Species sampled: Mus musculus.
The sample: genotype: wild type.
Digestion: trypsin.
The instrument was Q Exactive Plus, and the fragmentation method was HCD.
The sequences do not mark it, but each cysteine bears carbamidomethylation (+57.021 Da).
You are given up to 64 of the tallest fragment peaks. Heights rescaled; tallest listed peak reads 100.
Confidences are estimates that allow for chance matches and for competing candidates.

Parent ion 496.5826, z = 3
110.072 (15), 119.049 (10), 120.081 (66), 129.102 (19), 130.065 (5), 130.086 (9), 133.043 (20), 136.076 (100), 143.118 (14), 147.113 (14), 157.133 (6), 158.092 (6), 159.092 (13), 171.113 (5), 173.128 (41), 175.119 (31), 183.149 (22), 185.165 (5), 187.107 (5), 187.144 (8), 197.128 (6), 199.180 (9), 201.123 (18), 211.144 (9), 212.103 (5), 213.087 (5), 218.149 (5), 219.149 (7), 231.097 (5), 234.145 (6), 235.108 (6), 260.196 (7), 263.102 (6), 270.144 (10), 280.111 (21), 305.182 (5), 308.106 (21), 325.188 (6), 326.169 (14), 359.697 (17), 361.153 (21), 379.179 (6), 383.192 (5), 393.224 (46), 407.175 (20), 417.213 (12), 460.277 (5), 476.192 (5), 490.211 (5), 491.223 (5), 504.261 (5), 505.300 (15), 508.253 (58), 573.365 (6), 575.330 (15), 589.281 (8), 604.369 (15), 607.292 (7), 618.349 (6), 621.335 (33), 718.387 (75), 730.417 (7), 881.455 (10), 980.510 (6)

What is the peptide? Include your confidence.
SLCFVYPLDFAR (confident)

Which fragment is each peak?
y1 175.119
y3 393.224
y4 508.253
y5 621.335
y6 718.387
y6++ 359.697
y7 881.455
b2 201.123
b3 361.153
b5 607.292
y1-NH3 158.092
y4-NH3 491.223
b4-H2O 490.211
b5-H2O 589.281
a2 173.128
int. PL-CO 183.149
int. PL 211.144
int. DF-CO 235.108
int. DF 263.102
int. CF-CO 280.111
int. CF 308.106
int. PLD 326.169
int. CFV 407.175
immonium F 120.081
immonium C(cam) 133.043
immonium Y 136.076